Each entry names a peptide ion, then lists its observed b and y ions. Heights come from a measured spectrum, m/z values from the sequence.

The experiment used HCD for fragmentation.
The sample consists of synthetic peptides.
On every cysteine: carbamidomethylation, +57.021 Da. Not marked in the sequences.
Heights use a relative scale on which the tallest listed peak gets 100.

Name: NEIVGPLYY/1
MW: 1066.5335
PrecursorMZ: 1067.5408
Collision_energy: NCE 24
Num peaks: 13
244.093 7 b_2
345.145 11 y_2
357.177 22 b_3
456.245 16 b_4
458.229 1 y_3
513.267 9 b_5
555.281 61 y_4
610.320 3 b_6
612.303 100 y_5
711.371 43 y_6
723.404 21 b_7
824.455 10 y_7
886.467 34 b_8

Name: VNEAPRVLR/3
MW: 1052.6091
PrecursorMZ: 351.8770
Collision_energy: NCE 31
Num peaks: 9
175.119 21 y_1
214.119 2 b_2
288.203 3 y_2
320.716 14 y_5²⁺
356.235 30 y_6²⁺
387.271 4 y_3
420.756 23 y_7²⁺
477.778 100 y_8²⁺
640.425 1 y_5

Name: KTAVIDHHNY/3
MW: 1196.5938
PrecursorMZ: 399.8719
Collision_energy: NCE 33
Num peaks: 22
182.081 40 y_1
230.150 9 b_2
285.625 3 y_4²⁺
296.124 19 y_2
301.187 13 b_3
343.138 4 y_5²⁺
399.680 19 y_6²⁺
400.255 40 b_4
433.183 100 y_3
449.214 14 y_7²⁺
451.746 6 b_8²⁺
484.733 9 y_8²⁺
508.767 3 b_9²⁺
513.340 4 b_5
535.257 7 y_9²⁺
570.242 49 y_4
628.366 9 b_6
685.269 46 y_5
765.425 26 b_7
798.353 44 y_6
897.421 19 y_7
968.458 2 y_8

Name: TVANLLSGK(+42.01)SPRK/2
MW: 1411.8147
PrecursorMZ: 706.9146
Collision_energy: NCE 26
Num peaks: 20
147.113 6 y_1
201.123 21 b_2
272.160 8 b_3
386.203 16 b_4
400.267 11 y_3
487.299 19 y_4
499.287 23 b_5
514.317 6 y_9²⁺
571.338 19 y_10²⁺
606.857 75 y_11²⁺
612.372 3 b_6
656.391 7 y_12²⁺
657.404 6 y_5
714.426 39 y_6
801.458 100 y_7
914.542 85 y_8
926.531 2 b_9
1027.626 19 y_9
1141.669 16 y_10
1212.706 32 y_11

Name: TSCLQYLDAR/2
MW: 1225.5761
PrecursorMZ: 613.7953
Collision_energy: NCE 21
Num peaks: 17
175.119 3 y_1
189.087 24 b_2
246.156 26 y_2
349.118 29 b_3
361.183 32 y_3
462.202 21 b_4
474.267 32 y_4
519.755 100 y_8²⁺
563.271 14 y_9²⁺
590.260 25 b_5
637.330 78 y_5
753.324 11 b_6
765.389 73 y_6
866.408 9 b_7
878.473 47 y_7
981.435 11 b_8
1038.504 38 y_8

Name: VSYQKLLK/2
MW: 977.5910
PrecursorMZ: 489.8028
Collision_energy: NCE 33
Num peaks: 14
147.113 38 y_1
187.108 25 b_2
260.197 15 y_2
373.281 17 y_3
396.753 29 y_6²⁺
440.269 66 y_7²⁺
478.230 5 b_4
501.376 32 y_4
606.325 3 b_5
629.434 37 y_5
719.409 14 b_6
792.498 55 y_6
832.493 6 b_7
879.530 100 y_7